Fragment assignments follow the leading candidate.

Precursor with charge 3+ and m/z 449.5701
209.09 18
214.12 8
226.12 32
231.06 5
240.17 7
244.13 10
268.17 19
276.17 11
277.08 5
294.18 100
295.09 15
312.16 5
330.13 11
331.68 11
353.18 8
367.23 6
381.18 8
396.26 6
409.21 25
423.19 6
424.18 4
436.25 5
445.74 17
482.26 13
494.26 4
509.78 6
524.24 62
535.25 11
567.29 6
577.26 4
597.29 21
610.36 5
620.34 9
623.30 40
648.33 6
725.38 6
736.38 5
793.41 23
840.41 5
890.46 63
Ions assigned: {"y2": 294.18, "y8": 890.46, "y4": 524.24, "y5": 623.30, "y3": 409.21, "y7": 793.41, "int PGLVDD": 597.29, "y8^2+": 445.74, "int PGLVD": 482.26, "int VDD": 330.13, "y2-H2O": 276.17, "int DK": 244.13, "b2": 214.12, "int KPGL": 396.26, "y9^2+": 509.78, "y10^2+": 567.29, "int DD": 231.06, "y5^2+": 312.16, "y6": 736.38}
Ranked matches:
1. NVDKPGLVDDFK (prob. 0.99)
Modified residues: none; Molecular formula: C60H95N15O20; Theoretical neutral mass: 1345.6878 Da; Matched intensity: 69%; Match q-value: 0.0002; Neutral mass: 1345.688 Da; Termini: one end was not made by the enzyme; Stretches of unproven order: N1-V2, F11-K12

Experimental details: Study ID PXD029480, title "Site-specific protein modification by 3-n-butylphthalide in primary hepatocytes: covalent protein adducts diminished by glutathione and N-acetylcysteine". Material from Rattus norvegicus was analysed. Digest: trypsin. Data acquired on Q Exactive HF-X.